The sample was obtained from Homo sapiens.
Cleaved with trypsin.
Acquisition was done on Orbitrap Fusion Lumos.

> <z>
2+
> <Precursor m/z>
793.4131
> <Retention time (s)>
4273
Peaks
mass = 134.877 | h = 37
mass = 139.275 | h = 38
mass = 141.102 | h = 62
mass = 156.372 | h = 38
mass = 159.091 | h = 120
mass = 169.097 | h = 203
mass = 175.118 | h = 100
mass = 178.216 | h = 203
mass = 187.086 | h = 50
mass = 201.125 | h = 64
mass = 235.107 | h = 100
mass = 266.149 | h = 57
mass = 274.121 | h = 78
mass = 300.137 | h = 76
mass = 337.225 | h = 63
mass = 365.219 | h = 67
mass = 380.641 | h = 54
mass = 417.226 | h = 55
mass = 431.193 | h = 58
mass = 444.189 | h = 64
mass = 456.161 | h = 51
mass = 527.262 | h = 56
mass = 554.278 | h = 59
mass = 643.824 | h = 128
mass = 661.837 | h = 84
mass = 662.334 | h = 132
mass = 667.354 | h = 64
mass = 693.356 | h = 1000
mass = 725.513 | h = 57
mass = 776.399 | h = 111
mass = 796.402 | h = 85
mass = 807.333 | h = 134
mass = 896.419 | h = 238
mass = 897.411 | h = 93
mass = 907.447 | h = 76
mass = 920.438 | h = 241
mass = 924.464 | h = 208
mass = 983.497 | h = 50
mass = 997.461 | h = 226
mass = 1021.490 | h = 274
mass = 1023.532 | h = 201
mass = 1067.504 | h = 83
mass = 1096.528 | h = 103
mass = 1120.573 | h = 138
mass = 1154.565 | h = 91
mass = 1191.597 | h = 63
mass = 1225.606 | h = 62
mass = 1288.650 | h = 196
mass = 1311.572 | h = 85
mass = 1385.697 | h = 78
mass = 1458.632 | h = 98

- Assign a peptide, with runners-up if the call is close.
  1) VTPPAVTGSPEFERV - 0.99

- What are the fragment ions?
  693.356 y13^2+, 1021.490 y9, 920.438 y8, 1288.650 y12, 1120.573 y10, 776.399 y6, 1385.697 y13, 365.219 int. PPAV, 201.125 b2, 1191.597 y11, 266.149 int. PPA

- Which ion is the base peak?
  That's y13^2+ at m/z 693.356, in other words the last 13 residues (PPAVTGSPEFERV), charge 2+.

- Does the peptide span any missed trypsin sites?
  Missed after R14; count 1.